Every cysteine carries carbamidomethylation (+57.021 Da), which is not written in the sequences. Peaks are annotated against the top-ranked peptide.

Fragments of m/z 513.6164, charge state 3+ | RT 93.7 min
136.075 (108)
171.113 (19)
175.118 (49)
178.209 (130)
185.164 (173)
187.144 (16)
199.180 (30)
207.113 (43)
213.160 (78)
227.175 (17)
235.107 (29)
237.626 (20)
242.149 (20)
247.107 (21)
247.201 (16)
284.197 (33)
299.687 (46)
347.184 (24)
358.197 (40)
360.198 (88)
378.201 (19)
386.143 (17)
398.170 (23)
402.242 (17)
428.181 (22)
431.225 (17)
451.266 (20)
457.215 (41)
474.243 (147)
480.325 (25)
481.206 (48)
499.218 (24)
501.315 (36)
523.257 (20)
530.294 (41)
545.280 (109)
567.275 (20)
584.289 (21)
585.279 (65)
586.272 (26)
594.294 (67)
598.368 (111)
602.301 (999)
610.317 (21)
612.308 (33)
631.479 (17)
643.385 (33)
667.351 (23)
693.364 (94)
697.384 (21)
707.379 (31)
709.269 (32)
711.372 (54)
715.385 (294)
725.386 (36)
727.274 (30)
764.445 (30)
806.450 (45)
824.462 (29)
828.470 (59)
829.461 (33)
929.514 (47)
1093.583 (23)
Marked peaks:
m/z 136.075: Y immonium
m/z 171.113: int. VA
m/z 175.118: y(1)
m/z 185.164: a(2)
m/z 199.180: int. LI-CO
m/z 207.113: int. AY-CO
m/z 213.160: b(2)
m/z 227.175: int. LI
m/z 235.107: int. AY
m/z 237.626: y(4)++
m/z 242.149: int. IGA
m/z 284.197: b(3)
m/z 358.197: y(7)++
m/z 360.198: y(3)
m/z 378.201: int. YTL
m/z 398.170: int. AYY
m/z 428.181: int. YYT
m/z 457.215: y(4)-NH3
m/z 474.243: y(4)
m/z 499.218: int. AYYT
m/z 545.280: y(5)
m/z 585.279: y(6)-NH3
m/z 602.301: y(6)
m/z 693.364: b(6)-H2O
m/z 711.372: b(6)
m/z 715.385: y(7)
m/z 806.450: b(7)-H2O
m/z 824.462: b(7)
m/z 828.470: y(8)
m/z 929.514: y(9)
Rank 1: LVAYYTLIGANGQR (99%)
PTMs: none; Formula: C70H111N19O20; Monoisotopic mass: 1537.8253 Da; Mass error: +1.4 ppm; Bonds covered: 10 of 13; Precursor neutral mass: 1537.827 Da; Order taken from the database: L1-V2, G12-Q13

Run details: The analysed material came from Macaca mulatta. Sample conditions: material: depleted plasma; health: cortical injury of primary motor cortex; time: 14 days after injury (before second infusion). Peptides were generated by digestion with trypsin. The instrument was Orbitrap Fusion Lumos, and the fragmentation method was HCD.